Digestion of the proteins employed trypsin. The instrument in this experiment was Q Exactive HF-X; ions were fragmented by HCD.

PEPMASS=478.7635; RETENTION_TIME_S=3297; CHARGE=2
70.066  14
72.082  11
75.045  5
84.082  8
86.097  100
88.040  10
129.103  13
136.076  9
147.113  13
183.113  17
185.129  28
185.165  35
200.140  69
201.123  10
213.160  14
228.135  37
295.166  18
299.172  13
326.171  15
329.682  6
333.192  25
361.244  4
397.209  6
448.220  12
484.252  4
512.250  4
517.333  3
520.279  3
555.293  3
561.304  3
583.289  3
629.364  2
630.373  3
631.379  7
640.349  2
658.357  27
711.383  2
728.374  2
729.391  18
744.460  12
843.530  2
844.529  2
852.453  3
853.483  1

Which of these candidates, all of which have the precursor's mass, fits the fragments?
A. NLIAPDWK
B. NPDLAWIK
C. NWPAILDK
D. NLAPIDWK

Candidate D.

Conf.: confident, 99%
Assignments: 70.066 is imm(P), 84.082 is imm(K-NH3), 86.097 is imm(L/I), 88.040 is imm(D), 129.103 is y_1-H2O, 147.113 is y_1, 185.129 is int(LA), 200.140 is a_2, 228.135 is b_2, 299.172 is b_3, 326.171 is int(PID), 329.682 is y_5^2+, 333.192 is y_2, 397.209 is int(APID), 448.220 is y_3, 512.250 is int(PIDW), 561.304 is y_4, 640.349 is y_5-H2O, 658.357 is y_5, 711.383 is y_6-H2O, 729.391 is y_6